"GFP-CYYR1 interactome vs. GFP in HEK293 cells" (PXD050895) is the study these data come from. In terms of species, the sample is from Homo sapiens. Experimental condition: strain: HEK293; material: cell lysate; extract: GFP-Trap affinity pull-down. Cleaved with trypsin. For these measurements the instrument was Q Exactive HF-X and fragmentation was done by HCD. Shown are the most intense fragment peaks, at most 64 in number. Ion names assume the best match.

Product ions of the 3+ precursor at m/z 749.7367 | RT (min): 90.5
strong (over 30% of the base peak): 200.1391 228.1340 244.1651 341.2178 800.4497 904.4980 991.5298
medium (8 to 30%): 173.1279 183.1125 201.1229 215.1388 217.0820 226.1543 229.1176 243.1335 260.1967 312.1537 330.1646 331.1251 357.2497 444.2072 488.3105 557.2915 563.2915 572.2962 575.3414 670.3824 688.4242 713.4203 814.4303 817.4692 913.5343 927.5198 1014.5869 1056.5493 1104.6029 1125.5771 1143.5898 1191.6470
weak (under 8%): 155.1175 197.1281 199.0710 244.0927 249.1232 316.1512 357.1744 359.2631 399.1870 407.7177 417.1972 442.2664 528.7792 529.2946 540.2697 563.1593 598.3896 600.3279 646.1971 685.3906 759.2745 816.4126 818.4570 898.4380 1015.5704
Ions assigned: 199.0710 = int(ES-H2O) | 201.1229 = a2 | 215.1388 = int(EL-CO) | 217.0820 = int(ES) | 229.1176 = b2 | 243.1335 = int(EL) | 260.1967 = y2 | 312.1537 = int(LES-H2O) | 316.1512 = int(SEV) | 330.1646 = int(LES) | 359.2631 = y3 | 407.7177 = b7 2+ | 417.1972 = int(ESLS) | 488.3105 = y4 | 528.7792 = b9 2+ | 563.2915 = b10-H2O 2+ | 572.2962 = b10 2+ | 575.3414 = y5 | 685.3906 = b6 | 688.4242 = y6 | 800.4497 = y7-NH3 | 814.4303 = b7 | 817.4692 = y7 | 904.4980 = y8 | 927.5198 = b8 | 991.5298 = y9 | 1056.5493 = b9 | 1104.6029 = y10 | 1125.5771 = b10-H2O | 1143.5898 = b10 | 1191.6470 = y11
Peptide: LDVKQTELESLSSELSEVLK 0.99
Mods: none
Chemical formula: C97H167N23O37
Theoretical neutral mass: 2246.1893 Da
Precursor mass error: -0.5 ppm
Intensity explained: 48%
Backbone bonds with an ion: 14 of 19
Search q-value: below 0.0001
From protein: Golgin subfamily A member 4 (GOLGA4, Q13439)
Organism: Homo sapiens
Observed mass: 2246.188 Da